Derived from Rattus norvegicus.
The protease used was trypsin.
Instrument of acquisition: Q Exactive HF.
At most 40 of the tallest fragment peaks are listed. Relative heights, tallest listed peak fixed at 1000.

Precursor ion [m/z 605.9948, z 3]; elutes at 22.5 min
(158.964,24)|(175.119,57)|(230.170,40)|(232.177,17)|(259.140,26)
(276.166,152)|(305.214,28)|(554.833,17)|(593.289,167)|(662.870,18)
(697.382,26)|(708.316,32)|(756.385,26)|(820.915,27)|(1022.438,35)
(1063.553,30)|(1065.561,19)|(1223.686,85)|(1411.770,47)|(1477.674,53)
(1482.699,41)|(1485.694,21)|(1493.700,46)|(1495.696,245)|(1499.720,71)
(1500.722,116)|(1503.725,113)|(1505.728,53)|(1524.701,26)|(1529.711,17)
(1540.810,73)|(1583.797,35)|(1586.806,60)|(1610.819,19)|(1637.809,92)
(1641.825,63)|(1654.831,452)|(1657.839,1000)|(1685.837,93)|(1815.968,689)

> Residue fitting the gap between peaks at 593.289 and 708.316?
Spacing 115.027 -> aspartate (D), residue mass 115.027.

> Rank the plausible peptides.
[TMTpro]-GK[TMTpro]GQEDTSETR, 0.99

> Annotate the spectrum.
- y1, 175.119
- y2-NH3, 259.140
- y2, 276.166
- tag ion, 305.214
- b5++, 554.833
- y5, 593.289
- b7++, 662.870
- b8-H2O++, 697.382
- y6, 708.316
- y9, 1022.438
- b6, 1223.686
- b8, 1411.770
- b9, 1540.810
- precursor, 1815.968

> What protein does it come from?
Microtubule-associated protein (Map4, A0A8I5ZRQ1), residues 437 to 447.